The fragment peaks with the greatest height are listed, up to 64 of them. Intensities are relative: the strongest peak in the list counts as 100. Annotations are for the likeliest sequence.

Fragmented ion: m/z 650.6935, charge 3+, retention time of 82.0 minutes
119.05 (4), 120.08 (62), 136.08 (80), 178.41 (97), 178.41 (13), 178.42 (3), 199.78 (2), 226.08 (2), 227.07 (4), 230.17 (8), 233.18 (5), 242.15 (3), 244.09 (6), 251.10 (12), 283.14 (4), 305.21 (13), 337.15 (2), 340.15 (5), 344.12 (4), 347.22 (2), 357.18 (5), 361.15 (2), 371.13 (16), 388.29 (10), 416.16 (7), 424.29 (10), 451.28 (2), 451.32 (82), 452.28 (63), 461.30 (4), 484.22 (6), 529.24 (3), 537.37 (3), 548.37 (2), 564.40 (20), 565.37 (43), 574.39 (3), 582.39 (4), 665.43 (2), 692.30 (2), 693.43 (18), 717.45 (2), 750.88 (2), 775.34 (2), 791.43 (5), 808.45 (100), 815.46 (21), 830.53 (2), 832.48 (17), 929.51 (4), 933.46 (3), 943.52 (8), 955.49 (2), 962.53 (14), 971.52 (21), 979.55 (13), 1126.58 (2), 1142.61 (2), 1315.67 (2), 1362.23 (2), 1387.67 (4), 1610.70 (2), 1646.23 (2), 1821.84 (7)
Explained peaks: y1 +K(tmtpro) (451.32), y2 +L (564.40), y5 +D(-h2o)GN (832.48), y6 +F (979.55), y7 +Y (1142.61), b1 +(tmtpro)-F (452.28), b2 +L (565.37), b3 +Q (693.43), b4 +D (808.45), b5 +Y (971.52), y5-NH3 (815.46), y6-NH3 (962.53), b4-NH3 (791.43), a1 (424.29), a2 (537.37), a3 (665.43), a5 (943.52), internal LQ (242.15), internal QD (244.09), internal LQD (357.18), internal FD(-h2o)GN (416.16), F immonium (120.08), Y immonium (136.08), whole tag (305.21)
Call: (tmtpro)-FLQDYFD(-h2o)GNLK(tmtpro)
Probability: 80%
Other candidates: something else 20%
Observed mass: 1949.059 Da

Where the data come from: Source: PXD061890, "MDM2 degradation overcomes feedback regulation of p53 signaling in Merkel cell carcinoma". Organism of origin: Homo sapiens. The peptides come from proteins digested with trypsin. Acquired on Orbitrap Fusion Lumos with HCD.